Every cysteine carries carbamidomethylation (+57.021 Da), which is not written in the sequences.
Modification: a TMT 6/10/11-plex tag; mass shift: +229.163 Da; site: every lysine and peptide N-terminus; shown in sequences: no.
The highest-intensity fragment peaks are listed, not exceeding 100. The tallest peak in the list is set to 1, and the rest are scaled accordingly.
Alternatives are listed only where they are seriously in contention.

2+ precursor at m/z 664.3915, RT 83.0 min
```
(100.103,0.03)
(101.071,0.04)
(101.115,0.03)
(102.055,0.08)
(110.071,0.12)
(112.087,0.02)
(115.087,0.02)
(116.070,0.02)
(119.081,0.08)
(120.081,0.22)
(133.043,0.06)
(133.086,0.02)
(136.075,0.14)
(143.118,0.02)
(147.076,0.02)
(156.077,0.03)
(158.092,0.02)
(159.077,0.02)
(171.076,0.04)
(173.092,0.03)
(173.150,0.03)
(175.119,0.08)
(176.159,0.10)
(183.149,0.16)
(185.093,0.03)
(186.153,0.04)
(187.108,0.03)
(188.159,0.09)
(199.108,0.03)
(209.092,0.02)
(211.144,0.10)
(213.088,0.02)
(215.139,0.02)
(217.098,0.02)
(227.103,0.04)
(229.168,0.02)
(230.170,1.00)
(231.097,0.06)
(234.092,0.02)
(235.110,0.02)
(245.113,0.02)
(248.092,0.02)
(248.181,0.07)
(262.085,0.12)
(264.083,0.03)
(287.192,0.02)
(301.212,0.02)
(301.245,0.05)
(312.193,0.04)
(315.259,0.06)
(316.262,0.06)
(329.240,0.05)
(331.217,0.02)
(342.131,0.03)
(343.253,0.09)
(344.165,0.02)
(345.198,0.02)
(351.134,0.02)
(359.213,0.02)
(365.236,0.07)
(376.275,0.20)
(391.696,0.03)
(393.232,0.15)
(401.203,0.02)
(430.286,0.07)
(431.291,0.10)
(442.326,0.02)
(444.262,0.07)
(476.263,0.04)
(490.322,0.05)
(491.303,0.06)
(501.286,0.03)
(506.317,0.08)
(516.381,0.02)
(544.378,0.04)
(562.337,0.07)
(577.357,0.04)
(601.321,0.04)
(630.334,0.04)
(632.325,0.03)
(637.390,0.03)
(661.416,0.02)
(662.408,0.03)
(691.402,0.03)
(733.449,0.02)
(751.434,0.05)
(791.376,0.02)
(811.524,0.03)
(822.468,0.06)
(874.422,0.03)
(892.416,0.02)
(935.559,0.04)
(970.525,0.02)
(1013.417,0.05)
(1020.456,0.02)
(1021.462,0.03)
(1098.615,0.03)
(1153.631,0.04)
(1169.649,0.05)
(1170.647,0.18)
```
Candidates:
#1 YLANFNK, probability 99%
Molecular formula: C57[13C]8H100N12[15N]2O15
Calculated mass: 1326.7702 Da
Precursor mass error: -1.3 ppm
Intensity explained: 37%
Bonds covered: 6 of 6
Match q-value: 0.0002
From protein: Lipocalin/cytosolic fatty-acid binding domain-containing protein (A0A3Q2I444)
Protein's organism: Equus caballus
Measured neutral mass: 1326.768 Da
Order not shown by the fragments: none
Peak assignments:
- 120.081: immonium F
- 136.075: immonium Y
- 230.170: tag ion
- 365.236: a1
- 376.275: y1
- 393.232: b1
- 490.322: y2
- 506.317: b2
- 577.357: b3
- 637.390: y3
- 691.402: b4
- 751.434: y4
- 822.468: y5
- 935.559: y6

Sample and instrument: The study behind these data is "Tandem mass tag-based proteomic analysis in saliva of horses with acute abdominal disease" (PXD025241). Species sampled: Equus caballus. Sample conditions: material: saliva; mixed conditions: acute abdominal disease and healthy horses with pooled internal standard. Peptides were generated by digestion with trypsin. Acquisition was done on Q Exactive Plus.